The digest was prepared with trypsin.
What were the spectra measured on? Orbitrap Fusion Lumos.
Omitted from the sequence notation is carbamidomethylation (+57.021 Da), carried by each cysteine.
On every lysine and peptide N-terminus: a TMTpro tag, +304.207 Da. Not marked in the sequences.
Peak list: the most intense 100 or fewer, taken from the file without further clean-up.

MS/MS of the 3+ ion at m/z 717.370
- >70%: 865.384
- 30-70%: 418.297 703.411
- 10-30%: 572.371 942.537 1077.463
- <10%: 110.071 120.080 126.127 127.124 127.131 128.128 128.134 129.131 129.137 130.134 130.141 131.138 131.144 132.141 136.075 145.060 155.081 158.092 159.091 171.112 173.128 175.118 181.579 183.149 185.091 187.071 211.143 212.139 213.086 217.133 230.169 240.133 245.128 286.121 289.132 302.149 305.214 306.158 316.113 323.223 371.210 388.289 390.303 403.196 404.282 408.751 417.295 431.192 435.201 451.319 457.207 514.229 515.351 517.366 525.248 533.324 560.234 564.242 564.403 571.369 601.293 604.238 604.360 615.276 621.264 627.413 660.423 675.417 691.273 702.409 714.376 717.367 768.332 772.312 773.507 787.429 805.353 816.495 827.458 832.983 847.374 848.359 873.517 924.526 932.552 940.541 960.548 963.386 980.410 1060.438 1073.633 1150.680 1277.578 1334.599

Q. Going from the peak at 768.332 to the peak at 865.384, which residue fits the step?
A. The match is proline (P): gap 97.052, residue mass 97.053.

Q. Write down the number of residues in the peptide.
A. 17 amino acid residues.

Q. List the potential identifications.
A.
1. LPGMIGSLPDPFGEEMR	99%

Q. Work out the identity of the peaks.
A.
120.080  imm. F
126.127  reporter ion
127.124  reporter ion
127.131  reporter ion
128.128  reporter ion
128.134  reporter ion
129.131  reporter ion
129.137  reporter ion
130.134  reporter ion
130.141  reporter ion
131.138  reporter ion
131.144  reporter ion
132.141  reporter ion
145.060  internal GS
155.081  internal PG
158.092  y1-NH3
171.112  internal IG
175.118  y1
183.149  internal LP-CO
185.091  internal PD-CO
187.071  internal GE
211.143  internal LP
213.086  internal PD
217.133  internal PF-CO
245.128  internal PF
286.121  internal PGM
289.132  y2-NH3
302.149  internal PFG
305.214  intact tag
306.158  y2
316.113  internal GEE
390.303  a1
418.297  b1
431.192  internal PFGE
435.201  y3
457.207  internal PDPF
514.229  internal PDPFG
515.351  b2
560.234  internal PFGEE
564.242  y4
572.371  b3
604.238  y5-NH3
621.264  y5
675.417  a4
691.273  internal PFGEEM
703.411  b4
717.367  p+++
768.332  y6
816.495  b5
847.374  y7-H2O
848.359  y7-NH3
865.384  y7
873.517  b6
932.552  a7
942.537  b7-H2O
960.548  b7
963.386  y8-NH3
980.410  y8
1060.438  y9-NH3
1073.633  b8
1077.463  y9
1277.578  y11
1334.599  y12

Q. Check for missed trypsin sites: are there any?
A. No site was missed.

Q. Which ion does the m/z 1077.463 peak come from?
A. The ion y9 accounts for m/z 1077.463: the last 9 residues (PDPFGEEMR), charge 1+.

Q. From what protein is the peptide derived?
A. Acid ceramidase (Asah1, Q9WV54), residues 100 to 116.